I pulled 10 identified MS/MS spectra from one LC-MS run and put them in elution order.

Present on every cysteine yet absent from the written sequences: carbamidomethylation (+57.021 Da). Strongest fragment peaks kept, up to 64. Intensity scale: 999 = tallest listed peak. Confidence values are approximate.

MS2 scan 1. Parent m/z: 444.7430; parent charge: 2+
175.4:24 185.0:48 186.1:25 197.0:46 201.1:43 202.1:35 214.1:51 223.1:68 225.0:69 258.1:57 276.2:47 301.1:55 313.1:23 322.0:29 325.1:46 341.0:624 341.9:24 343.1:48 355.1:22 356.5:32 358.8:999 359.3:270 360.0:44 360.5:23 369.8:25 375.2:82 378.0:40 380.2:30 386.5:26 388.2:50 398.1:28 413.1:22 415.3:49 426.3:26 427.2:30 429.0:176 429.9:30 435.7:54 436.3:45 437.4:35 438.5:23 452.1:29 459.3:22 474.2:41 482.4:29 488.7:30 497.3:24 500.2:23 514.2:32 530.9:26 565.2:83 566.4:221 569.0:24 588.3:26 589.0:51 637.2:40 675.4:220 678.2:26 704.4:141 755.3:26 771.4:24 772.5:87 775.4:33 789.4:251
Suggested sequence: VNSNVVEK - 99%
Calculated mass: 887.4712 Da; Precursor error: +0.2 ppm; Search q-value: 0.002; Residues the ladder does not order: E7-K8
Peak identities: 197.0 is b2-NH3 | 214.1 is b2 | 258.1 is y2-H2O | 276.2 is y2 | 301.1 is b3 | 375.2 is y3 | 415.3 is b4 | 474.2 is y4 | 497.3 is b5-NH3 | 514.2 is b5 | 588.3 is y5 | 675.4 is y6 | 771.4 is y7-H2O | 772.5 is y7-NH3 | 789.4 is y7

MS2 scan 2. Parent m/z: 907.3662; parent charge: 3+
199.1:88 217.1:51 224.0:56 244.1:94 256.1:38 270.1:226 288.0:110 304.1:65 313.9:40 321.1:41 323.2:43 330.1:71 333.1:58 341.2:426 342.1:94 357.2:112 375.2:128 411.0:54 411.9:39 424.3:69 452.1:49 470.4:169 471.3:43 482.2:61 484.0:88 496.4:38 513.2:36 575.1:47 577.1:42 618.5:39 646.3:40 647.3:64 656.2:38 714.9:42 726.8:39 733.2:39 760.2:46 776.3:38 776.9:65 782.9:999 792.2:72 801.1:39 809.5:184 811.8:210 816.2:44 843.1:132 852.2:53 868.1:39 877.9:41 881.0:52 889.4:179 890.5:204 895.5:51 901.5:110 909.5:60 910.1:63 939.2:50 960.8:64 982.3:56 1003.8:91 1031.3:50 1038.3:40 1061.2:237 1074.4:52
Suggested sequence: ASESPAGGGSSECRDGEEEENDEPPK - 90%
Calculated mass: 2719.0787 Da; Precursor error: -0.7 ppm; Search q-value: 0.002; Residues the ladder does not order: A1-E3, P5-G7, S10-D22, P25-K26
Peak identities: 244.1 is y2 | 270.1 is b3-H2O | 288.0 is b3 | 323.2 is y3-H2O | 341.2 is y3 | 375.2 is b4 | 470.4 is y4 | 471.3 is y4 M+1 | 782.9 is y22+++ | 811.8 is y23+++ | 901.5 is prec-H2O+++ | 1003.8 is y17++ | 1061.2 is y19++

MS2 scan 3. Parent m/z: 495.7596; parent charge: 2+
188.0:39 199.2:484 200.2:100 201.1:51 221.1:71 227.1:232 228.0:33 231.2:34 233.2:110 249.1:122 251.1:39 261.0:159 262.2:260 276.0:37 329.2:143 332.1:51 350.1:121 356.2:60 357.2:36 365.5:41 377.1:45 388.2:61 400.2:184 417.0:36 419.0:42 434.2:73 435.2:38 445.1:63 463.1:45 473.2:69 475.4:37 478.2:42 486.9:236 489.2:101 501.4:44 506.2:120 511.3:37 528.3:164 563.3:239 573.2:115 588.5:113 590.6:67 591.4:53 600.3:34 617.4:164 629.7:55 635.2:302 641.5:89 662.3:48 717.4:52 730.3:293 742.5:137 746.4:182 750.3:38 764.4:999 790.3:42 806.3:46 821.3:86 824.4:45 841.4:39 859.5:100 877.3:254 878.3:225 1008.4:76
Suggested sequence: [Gln->pyro-Glu]-QHTLQAPGR - 99%
Calculated mass: 989.5043 Da; Precursor error: +0.4 ppm; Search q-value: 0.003; Residues the ladder does not order: Q1-H2, P7-R9
Peak identities: 221.1 is a2 | 231.2 is b2-H2O | 249.1 is b2 | 329.2 is y3 | 332.1 is b3-H2O | 350.1 is b3 | 400.2 is y4 | 486.9 is prec-H2O++ | 511.3 is y5-NH3 | 528.3 is y5 | 563.3 is a5 | 573.2 is b5-H2O | 591.4 is b5 | 641.5 is y6 | 662.3 is b6 | 742.5 is y7

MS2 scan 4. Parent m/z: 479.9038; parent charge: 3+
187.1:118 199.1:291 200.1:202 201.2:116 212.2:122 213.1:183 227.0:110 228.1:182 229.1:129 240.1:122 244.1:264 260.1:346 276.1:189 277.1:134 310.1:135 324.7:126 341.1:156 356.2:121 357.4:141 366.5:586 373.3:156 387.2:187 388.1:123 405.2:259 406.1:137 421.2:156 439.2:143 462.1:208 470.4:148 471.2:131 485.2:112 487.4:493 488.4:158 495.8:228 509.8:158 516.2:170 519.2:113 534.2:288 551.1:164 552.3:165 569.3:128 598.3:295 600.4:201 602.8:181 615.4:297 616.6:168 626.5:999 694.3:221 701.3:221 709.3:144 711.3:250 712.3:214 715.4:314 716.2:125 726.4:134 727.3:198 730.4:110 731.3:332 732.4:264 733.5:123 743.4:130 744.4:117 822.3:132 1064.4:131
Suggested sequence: QDEHSDQQLPLK - 99%
Calculated mass: 1436.6896 Da; Precursor error: -0.0 ppm; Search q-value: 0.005; Residues the ladder does not order: Q1-D2, H4-D6, L11-K12
Peak identities: 227.0 is b2-NH3 | 244.1 is b2 | 260.1 is y2 | 357.4 is y3 | 373.3 is b3 | 470.4 is y4 | 598.3 is y5 or y10++ | 726.4 is y6

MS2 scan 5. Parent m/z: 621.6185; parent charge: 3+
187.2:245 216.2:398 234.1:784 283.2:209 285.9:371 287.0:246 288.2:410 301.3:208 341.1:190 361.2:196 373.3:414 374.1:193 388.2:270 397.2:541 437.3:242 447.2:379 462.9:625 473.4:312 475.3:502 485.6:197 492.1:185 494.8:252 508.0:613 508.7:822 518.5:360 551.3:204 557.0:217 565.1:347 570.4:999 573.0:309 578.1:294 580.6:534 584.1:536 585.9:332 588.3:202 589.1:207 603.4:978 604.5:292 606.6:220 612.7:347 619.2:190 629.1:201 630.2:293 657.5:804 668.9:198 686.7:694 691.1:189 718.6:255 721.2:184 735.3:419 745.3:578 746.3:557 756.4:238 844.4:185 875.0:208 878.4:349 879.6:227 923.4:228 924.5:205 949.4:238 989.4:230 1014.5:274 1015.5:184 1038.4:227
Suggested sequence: AQENYEGGEEVSPPQTK - 90%
Calculated mass: 1861.8330 Da; Precursor error: +0.4 ppm; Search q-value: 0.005; Residues the ladder does not order: A1-E6, P14-K17
Peak identities: 285.9 is y5++ | 301.3 is a3 | 473.4 is y4 | 508.0 is y9++ | 565.1 is y11++ | 570.4 is y5 | 588.3 is b5-H2O | 657.5 is y6 | 735.3 is b6 | 756.4 is y7 | 1014.5 is y9 | 1015.5 is y9 M+1

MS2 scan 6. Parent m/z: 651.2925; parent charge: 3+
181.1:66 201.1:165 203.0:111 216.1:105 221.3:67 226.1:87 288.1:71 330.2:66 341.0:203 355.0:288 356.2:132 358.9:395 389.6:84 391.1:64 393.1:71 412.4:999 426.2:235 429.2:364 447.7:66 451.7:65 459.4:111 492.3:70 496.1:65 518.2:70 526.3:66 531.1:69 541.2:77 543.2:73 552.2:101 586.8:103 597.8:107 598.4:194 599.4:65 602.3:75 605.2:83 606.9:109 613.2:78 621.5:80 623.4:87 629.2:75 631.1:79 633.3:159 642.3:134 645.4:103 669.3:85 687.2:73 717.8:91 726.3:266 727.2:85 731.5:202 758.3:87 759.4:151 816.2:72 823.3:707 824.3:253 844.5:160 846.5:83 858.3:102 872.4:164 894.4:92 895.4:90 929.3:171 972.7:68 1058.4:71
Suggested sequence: ELGQDGEEAEAPGAGDGPPR - 99%
Calculated mass: 1950.8555 Da; Precursor error: +0.1 ppm; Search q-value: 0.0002; Residues the ladder does not order: E1-D5, G6-E8, A14-G15, G17-R20
Peak identities: 412.4 is y9++ | 426.2 is y4 | 447.7 is y10++ | 541.2 is y5 | 543.2 is b5 | 633.3 is b13-H2O++ | 642.3 is b13++ | 645.4 is prec-H2O+++ | 669.3 is y7 | 726.3 is y8 | 727.2 is y8 M+1 | 823.3 is y9 | 824.3 is y9 M+1 | 846.5 is y18-H2O++ | 858.3 is b8 | 894.4 is y10 | 929.3 is b9 | 1058.4 is b10

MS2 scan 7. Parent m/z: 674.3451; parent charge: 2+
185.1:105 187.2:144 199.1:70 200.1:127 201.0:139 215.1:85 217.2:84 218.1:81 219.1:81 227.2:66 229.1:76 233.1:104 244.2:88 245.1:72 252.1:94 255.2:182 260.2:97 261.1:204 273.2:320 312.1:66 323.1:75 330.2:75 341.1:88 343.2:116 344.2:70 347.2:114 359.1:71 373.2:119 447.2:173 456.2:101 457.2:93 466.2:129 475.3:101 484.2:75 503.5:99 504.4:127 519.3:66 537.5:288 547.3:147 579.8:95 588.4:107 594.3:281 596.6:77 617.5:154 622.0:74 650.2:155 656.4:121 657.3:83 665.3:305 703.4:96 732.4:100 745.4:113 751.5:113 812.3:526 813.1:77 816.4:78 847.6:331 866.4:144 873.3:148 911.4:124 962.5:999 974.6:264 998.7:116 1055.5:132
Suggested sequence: EMLTQELENLK - 90%
Calculated mass: 1346.6752 Da; Precursor error: +0.4 ppm; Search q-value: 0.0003; Residues the ladder does not order: E1-M2, L3-T4, E8-N9, L10-K11
Peak identities: 233.1 is a2 | 260.2 is y2 | 261.1 is b2 | 447.2 is a4 | 475.3 is b4 | 503.5 is y4 | 665.3 is prec-H2O++ | 732.4 is b6 | 745.4 is y6 | 873.3 is y7 | 974.6 is y8 or b8

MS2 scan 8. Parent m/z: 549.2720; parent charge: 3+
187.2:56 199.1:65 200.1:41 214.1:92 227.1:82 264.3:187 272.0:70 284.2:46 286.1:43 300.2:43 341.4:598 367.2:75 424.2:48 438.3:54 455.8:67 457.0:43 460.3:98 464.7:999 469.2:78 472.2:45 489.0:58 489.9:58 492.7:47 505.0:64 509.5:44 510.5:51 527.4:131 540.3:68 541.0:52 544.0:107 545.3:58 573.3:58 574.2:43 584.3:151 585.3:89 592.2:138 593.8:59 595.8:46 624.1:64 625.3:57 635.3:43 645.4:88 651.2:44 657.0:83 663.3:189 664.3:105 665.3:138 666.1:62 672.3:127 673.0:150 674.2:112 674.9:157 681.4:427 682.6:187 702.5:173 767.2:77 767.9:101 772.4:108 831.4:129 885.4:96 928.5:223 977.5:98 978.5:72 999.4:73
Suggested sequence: [Acetyl]-MEPGPDGPAAPGPAAIR - 99%
Calculated mass: 1644.7930 Da; Precursor error: +0.7 ppm; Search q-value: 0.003; Residues the ladder does not order: M1-E2, P3-D6, G7-A10, P13-R17
Peak identities: 264.3 is y5++ | 341.4 is y7++ or y3-H2O | 527.4 is y5 | 584.3 is y6 | 651.2 is b6-H2O | 663.3 is y7-H2O or y15-H2O++ | 672.3 is y15++ | 681.4 is y7 | 682.6 is y7 M+1 | 977.5 is y11 | 978.5 is y11 M+1

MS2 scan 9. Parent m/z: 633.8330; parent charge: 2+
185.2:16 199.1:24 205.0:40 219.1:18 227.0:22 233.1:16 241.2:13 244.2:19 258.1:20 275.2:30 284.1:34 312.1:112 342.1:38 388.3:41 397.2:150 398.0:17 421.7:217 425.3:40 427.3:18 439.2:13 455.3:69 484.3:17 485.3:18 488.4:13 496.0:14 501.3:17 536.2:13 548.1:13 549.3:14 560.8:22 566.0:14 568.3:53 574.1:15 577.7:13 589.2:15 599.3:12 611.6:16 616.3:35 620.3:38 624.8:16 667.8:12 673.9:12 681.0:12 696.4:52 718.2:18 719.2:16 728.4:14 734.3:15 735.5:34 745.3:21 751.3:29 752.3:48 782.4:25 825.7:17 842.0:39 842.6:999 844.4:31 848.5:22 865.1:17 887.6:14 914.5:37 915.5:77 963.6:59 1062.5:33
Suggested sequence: [Gln->pyro-Glu]-QEAIPEDIIQK - 99%
Calculated mass: 1265.6503 Da; Precursor error: +0.9 ppm; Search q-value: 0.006; Residues the ladder does not order: Q1-A3, D7-I8, Q10-K11
Peak identities: 275.2 is y2 | 284.1 is a3 | 312.1 is b3 | 388.3 is y3 | 397.2 is a4 | 421.7 is y7++ | 425.3 is b4 | 616.3 is y5 | 745.3 is y6 | 842.6 is y7

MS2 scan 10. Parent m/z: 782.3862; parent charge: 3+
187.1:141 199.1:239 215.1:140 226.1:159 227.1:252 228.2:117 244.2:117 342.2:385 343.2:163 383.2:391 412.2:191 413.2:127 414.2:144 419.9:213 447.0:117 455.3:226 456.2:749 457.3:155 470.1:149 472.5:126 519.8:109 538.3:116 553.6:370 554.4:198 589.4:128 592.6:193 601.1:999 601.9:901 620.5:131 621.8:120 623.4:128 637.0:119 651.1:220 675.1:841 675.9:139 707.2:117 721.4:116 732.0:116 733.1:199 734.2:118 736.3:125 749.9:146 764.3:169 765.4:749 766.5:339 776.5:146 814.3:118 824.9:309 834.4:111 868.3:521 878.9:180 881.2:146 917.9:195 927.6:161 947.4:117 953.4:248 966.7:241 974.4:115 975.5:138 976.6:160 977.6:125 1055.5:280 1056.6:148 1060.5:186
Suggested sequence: GAPAQDPVFTALAPEDPPDPSPR - 90%
Calculated mass: 2344.1335 Da; Precursor error: +1.4 ppm; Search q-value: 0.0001; Residues the ladder does not order: G1-P3, A4-V8, T10-A11, P14-D16, P17-D19, P20-R23
Peak identities: 226.1 is b3 | 342.2 is y3-NH3 | 383.2 is y7++ | 456.2 is y4 | 457.3 is y4 M+1 | 589.4 is y11++ | 620.5 is b13++ | 732.0 is y14++ | 736.3 is b8 | 765.4 is y7 | 766.5 is y7 M+1 | 776.5 is prec-H2O+++ | 1055.5 is b11 | 1056.6 is b11 M+1 | 1060.5 is y20++

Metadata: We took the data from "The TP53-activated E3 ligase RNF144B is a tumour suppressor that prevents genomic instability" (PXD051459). The sample was obtained from Mus musculus. The study asks which proteins the TP53 target E3 ubiquitin ligase RNF144B controls during suppression of transformation. Oncogene-expressing (E1A and HRas G12V) mouse embryonic fibroblasts carrying a control shRNA against Renilla luciferase or an shRNA against Rnf144b were compared by label-free steady-state proteomics in three biological replicates each. Conditions of this sample: material: oncogene-expressing (E1A, HRas G12V) mouse embryonic fibroblasts; genotype: Rnf144b knockdown (shRNA); medium: DMEM with 10% FBS. Cleavage enzyme: trypsin. Acquired on Orbitrap Eclipse with HCD. Fragments were measured at unit resolution, so match them within 0.5 m/z.